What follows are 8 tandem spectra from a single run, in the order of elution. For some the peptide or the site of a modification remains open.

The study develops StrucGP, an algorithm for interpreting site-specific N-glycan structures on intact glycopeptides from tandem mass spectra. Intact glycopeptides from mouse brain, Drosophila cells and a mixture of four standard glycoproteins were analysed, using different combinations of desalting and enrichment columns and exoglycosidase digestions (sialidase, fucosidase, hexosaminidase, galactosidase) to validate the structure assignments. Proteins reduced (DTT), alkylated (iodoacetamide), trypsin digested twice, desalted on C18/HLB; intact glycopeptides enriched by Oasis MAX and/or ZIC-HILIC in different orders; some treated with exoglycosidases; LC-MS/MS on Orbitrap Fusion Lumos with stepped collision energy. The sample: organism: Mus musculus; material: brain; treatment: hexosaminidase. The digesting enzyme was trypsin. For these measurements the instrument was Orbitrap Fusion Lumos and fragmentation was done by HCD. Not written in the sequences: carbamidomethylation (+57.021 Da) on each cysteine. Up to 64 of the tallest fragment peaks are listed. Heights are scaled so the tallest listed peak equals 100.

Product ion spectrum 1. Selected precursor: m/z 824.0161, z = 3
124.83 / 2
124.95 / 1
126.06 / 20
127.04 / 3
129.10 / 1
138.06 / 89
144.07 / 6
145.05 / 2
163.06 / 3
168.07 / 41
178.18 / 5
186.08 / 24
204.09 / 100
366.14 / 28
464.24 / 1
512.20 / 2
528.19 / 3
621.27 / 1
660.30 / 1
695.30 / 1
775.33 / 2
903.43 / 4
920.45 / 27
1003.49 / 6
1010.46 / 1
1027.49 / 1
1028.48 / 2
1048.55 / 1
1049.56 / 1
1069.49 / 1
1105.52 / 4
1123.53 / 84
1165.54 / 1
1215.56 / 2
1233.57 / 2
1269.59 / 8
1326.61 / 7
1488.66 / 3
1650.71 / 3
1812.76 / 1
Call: LSVECANK with an N-glycan of about 1550 Da, composition not settled (fairly high)
Fragment ions: 129.10 y1-H2O; 138.06 HexNAc fragment oxonium; 144.07 HexNAc fragment oxonium; 168.07 HexNAc-2H2O oxonium; 186.08 HexNAc-H2O oxonium; 204.09 HexNAc oxonium; 366.14 HexHexNAc oxonium; 512.20 HexHexNAcFuc oxonium; 528.19 Hex2HexNAc oxonium; 621.27 y5; 660.30 b6; 920.45 Y0; 1123.53 Y1; 1269.59 Y1+Fuc; 1326.61 Y2; 1488.66 Y3; 1650.71 Y4; 1812.76 Y5

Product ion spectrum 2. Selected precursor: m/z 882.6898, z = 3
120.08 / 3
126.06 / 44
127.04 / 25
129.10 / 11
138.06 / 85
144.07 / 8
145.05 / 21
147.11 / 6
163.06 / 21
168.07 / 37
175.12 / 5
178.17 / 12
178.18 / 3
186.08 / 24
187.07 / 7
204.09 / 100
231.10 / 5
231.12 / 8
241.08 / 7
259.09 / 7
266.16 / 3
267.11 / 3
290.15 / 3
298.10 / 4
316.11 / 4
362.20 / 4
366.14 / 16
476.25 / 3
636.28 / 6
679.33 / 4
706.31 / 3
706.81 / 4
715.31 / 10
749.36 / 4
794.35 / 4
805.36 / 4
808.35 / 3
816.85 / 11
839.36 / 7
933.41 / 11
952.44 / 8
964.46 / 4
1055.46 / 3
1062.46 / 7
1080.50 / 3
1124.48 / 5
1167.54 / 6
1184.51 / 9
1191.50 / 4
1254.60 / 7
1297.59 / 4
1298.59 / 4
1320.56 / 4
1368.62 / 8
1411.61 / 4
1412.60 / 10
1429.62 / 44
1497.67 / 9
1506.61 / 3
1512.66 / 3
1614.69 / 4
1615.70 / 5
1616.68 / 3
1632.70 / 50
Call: FGTCSQLCN[Glycan:HexNAc2Hex5]NTK (fairly high)
Theoretical neutral mass: 2645.0355 Da; Backbone bonds with an ion: 7 of 11; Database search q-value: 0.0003
Fragment ions: 120.08 imm. F; 129.10 y1-H2O; 138.06 HexNAc fragment oxonium; 144.07 HexNAc fragment oxonium; 147.11 y1; 168.07 HexNAc-2H2O oxonium; 186.08 HexNAc-H2O oxonium; 204.09 HexNAc oxonium; 362.20 y3; 366.14 HexHexNAc oxonium; 476.25 y4; 636.28 y5; 715.31 Y0^2+; 749.36 y6; 794.35 b7; 816.85 Y1^2+; 964.46 y8; 1124.48 y9; 1429.62 Y0; 1632.70 Y1

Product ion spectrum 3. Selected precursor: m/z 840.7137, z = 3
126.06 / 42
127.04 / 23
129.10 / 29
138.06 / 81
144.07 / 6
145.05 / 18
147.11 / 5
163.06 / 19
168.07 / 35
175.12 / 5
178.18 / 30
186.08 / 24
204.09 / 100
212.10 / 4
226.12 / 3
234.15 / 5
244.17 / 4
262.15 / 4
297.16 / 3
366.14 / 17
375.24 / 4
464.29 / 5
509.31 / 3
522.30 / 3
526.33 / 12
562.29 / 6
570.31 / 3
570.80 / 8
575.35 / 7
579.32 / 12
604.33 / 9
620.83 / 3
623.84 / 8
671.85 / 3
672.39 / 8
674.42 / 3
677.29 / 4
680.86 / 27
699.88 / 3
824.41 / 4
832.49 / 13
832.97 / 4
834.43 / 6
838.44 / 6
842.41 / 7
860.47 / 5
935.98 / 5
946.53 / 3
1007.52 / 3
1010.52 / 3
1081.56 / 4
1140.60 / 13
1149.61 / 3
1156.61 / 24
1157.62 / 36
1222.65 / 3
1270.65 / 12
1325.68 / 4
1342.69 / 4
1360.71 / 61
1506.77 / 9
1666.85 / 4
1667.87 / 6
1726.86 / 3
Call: NPNGTVTVISR, glycosylated (about 1362 Da of glycan, composition uncertain) (fairly high)
Fragment ions: 138.06 HexNAc fragment oxonium; 144.07 HexNAc fragment oxonium; 168.07 HexNAc-2H2O oxonium; 175.12 y1; 186.08 HexNAc-H2O oxonium; 204.09 HexNAc oxonium; 212.10 b2; 262.15 y2; 366.14 HexHexNAc oxonium; 375.24 y3; 522.30 y10^2+; 575.35 y5; 579.32 Y0^2+; 674.42 y6; 680.86 Y1^2+; 832.49 y8; 946.53 y9; 1157.62 Y0; 1360.71 Y1; 1506.77 Y1+Fuc

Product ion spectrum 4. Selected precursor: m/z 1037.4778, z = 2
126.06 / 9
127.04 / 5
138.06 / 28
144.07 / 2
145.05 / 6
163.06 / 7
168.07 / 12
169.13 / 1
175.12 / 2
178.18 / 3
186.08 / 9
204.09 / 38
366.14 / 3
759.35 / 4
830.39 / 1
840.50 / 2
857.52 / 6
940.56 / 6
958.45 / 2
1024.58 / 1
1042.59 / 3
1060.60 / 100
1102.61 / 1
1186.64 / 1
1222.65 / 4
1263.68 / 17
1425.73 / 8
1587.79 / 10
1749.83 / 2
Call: unknown

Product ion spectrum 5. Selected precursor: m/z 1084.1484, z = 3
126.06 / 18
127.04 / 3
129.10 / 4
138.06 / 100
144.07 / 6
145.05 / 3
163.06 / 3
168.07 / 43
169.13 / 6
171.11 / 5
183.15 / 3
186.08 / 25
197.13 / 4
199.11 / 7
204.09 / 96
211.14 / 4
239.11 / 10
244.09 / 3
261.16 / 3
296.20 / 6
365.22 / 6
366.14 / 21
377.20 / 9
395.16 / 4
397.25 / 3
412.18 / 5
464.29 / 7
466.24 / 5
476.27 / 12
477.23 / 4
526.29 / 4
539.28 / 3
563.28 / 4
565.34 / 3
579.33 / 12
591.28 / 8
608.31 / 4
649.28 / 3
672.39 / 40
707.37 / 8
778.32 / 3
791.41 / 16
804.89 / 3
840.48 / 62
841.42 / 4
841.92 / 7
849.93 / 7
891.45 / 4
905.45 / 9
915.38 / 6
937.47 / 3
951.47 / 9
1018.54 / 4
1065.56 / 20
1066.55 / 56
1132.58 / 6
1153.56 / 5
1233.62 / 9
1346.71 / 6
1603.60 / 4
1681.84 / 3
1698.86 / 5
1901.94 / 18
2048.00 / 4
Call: THNLTNLNPDLQYR plus an N-glycan near 1550 Da; its composition is open, taking the precursor as the M+2 isotope peak (fairly high)
Fragment ions: 138.06 HexNAc fragment oxonium; 144.07 HexNAc fragment oxonium; 168.07 HexNAc-2H2O oxonium; 186.08 HexNAc-H2O oxonium; 204.09 HexNAc oxonium; 239.11 b2; 366.14 HexHexNAc oxonium; 466.24 b4; 579.33 y4; 608.31 b11-H2O^2+; 791.41 y6; 849.93 Y0^2+; 905.45 y7; 951.47 Y1^2+; 1018.54 y8; 1132.58 y9; 1233.62 b11; 1346.71 y11; 1698.86 Y0; 1901.94 Y1; 2048.00 Y1+Fuc

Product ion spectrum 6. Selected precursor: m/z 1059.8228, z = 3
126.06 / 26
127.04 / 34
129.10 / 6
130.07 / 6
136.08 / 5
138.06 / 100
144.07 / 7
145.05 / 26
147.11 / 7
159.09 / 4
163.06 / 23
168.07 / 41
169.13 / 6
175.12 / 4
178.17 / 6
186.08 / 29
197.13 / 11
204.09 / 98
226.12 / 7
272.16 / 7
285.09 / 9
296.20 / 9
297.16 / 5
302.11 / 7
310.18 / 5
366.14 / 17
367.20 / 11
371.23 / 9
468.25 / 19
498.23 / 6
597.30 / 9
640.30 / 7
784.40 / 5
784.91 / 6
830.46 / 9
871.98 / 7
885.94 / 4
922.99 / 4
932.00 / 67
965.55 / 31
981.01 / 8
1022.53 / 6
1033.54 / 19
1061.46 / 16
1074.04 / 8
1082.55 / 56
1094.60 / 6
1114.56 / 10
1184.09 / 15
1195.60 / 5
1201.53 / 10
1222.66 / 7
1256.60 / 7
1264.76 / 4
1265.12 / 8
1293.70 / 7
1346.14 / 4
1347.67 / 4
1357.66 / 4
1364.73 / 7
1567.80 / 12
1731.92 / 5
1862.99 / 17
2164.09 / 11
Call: WDPVVPLRN[Glycan:HexNAc2Hex5]ESTVTGYK (fairly high)
Theoretical neutral mass: 3176.4283 Da; Backbone bonds with an ion: 7 of 16; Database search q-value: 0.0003
Fragment ions: 129.10 y1-H2O; 136.08 imm. Y; 138.06 HexNAc fragment oxonium; 144.07 HexNAc fragment oxonium; 147.11 y1; 159.09 imm. W; 168.07 HexNAc-2H2O oxonium; 169.13 int(PV-CO); 186.08 HexNAc-H2O oxonium; 197.13 int(PV); 204.09 HexNAc oxonium; 296.20 int(PVV); 302.11 b2; 310.18 y2; 366.14 HexHexNAc oxonium; 367.20 y3; 468.25 y4; 498.23 b4; 597.30 b5; 830.46 y15^2+; 981.01 Y0^2+; 1082.55 Y1^2+; 1184.09 Y2^2+; 1265.12 Y3^2+; 1346.14 Y4^2+; 1364.73 y12; 2164.09 Y1

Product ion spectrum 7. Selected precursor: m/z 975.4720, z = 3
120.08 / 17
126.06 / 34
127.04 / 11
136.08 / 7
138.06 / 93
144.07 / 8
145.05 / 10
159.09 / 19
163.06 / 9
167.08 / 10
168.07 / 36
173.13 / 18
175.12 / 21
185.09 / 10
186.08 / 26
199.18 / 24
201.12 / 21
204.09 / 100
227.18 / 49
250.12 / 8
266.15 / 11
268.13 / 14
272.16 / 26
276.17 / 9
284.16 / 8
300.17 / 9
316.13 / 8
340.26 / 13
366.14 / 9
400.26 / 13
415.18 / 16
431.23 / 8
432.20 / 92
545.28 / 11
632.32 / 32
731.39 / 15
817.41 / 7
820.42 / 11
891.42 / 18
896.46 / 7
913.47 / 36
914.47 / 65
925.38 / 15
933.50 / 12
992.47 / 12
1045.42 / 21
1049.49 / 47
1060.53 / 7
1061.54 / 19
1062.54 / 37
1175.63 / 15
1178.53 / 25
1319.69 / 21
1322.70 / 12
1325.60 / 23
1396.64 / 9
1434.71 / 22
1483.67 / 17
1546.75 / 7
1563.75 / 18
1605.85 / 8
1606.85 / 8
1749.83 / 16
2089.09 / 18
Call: none found

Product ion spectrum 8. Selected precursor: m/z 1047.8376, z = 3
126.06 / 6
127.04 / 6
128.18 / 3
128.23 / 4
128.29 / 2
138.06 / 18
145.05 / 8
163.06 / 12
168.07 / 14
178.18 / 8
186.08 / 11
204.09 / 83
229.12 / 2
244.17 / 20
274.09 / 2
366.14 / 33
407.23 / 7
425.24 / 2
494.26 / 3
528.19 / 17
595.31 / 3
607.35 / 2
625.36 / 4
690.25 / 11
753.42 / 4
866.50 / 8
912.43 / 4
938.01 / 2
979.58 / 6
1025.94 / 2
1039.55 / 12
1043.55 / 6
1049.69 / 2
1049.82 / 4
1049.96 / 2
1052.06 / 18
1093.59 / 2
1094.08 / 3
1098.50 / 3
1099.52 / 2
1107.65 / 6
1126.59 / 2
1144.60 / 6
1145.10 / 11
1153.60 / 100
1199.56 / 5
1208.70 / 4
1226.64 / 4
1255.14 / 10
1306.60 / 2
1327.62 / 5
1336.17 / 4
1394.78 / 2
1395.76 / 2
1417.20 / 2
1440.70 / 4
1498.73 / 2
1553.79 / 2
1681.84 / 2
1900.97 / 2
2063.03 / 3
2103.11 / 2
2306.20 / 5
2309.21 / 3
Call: LDPVSLQILQTWN[Glycan:HexNAc2Hex3Fuc1]TSYPK (fairly high)
Theoretical neutral mass: 3140.4799 Da; Backbone bonds with an ion: 13 of 17; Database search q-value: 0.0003
Fragment ions: 138.06 HexNAc fragment oxonium; 168.07 HexNAc-2H2O oxonium; 186.08 HexNAc-H2O oxonium; 204.09 HexNAc oxonium; 229.12 b2; 244.17 y2; 366.14 HexHexNAc oxonium; 407.23 y3; 425.24 b4; 494.26 y4; 528.19 Hex2HexNAc oxonium; 595.31 y5; 607.35 b6-H2O; 625.36 b6; 753.42 b7; 866.50 b8; 938.01 y16^2+; 979.58 b9; 1052.06 Y0^2+; 1107.65 b10; 1153.60 Y1^2+; 1208.70 b11; 1226.64 Y1+Fuc^2+; 1255.14 Y2^2+; 1336.17 Y3^2+; 1394.78 b12; 1417.20 Y4^2+; 2103.11 Y0; 2306.20 Y1